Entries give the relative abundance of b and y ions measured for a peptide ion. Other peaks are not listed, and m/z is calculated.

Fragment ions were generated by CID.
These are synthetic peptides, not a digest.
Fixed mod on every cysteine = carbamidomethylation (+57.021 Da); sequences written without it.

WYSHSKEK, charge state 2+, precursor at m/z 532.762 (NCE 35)
918.410 10% b(7)
878.437 13% y(7)
789.368 9% b(6)
715.373 100% y(6)
661.273 4% b(5)
628.341 15% y(5)
574.241 5% b(4)
491.282 17% y(4)
439.722 7% y(7)++
437.182 8% b(3)
404.250 8% y(3)
358.190 6% y(6)++
350.150 17% b(2)
331.140 1% b(5)++
314.674 1% y(5)++
276.155 5% y(2)
246.145 1% y(4)++

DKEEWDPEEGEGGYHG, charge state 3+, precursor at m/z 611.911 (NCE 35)
1458.566 1% b(13)
1344.523 1% b(11)
1215.480 1% b(10)
1158.459 4% b(9)
1146.433 1% y(11)
1031.406 4% y(10)
1029.416 10% b(8)
934.354 2% y(9)
900.373 1% b(7)
879.848 2% b(15)++
859.850 1% y(15)++
811.318 3% b(14)++
805.311 17% y(8)
803.321 46% b(6)
795.803 8% y(14)++
731.281 3% y(13)++
729.786 2% b(13)++
701.276 12% b(12)++
688.294 39% b(5)
676.269 42% y(7)
672.765 48% b(11)++
666.760 9% y(12)++
619.247 7% y(6)
579.733 53% b(9)++
573.720 100% y(11)++
516.207 70% y(10)++
515.212 12% b(8)++
502.214 11% b(4)
490.204 41% y(5)
450.690 3% b(7)++
433.183 9% y(4)
403.159 5% y(8)++
402.164 5% b(6)++
376.162 3% y(3)
373.172 3% b(3)
344.650 2% b(5)++
310.127 2% y(6)++
244.129 8% b(2)
217.095 1% y(4)++
213.098 3% y(2)
187.090 3% b(3)++

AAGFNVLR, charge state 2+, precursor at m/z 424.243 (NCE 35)
776.441 2% y(7)
705.404 100% y(6)
673.367 4% b(7)
648.383 11% y(5)
560.283 4% b(6)
501.314 36% y(4)
461.214 3% b(5)
388.724 15% y(7)++
387.271 9% y(3)
353.206 19% y(6)++
347.171 10% b(4)
324.695 1% y(5)++
288.203 14% y(2)
251.161 1% y(4)++
200.103 5% b(3)
175.119 7% y(1)
143.081 15% b(2)

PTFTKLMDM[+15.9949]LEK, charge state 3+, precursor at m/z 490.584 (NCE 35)
1271.637 1% y(10)
1124.569 1% y(9)
1081.506 1% b(9)
1023.521 1% y(8)
934.470 1% b(8)
895.426 4% y(7)
819.443 1% b(7)
782.342 9% y(6)
686.846 36% y(11)++
662.320 5% b(11)++
651.302 8% y(5)
636.322 100% y(10)++
597.799 8% b(10)++
575.319 5% b(5)
562.788 45% y(9)++
541.256 2% b(9)++
536.275 17% y(4)
512.264 5% y(8)++
467.739 8% b(8)++
448.217 5% y(7)++
447.224 3% b(4)
410.225 1% b(7)++
391.675 1% y(6)++
389.239 1% y(3)
346.176 1% b(3)
326.155 1% y(5)++
288.163 1% b(5)++
276.155 1% y(2)
268.641 1% y(4)++
199.108 8% b(2)
195.123 1% y(3)++
147.113 2% y(1)
138.581 1% y(2)++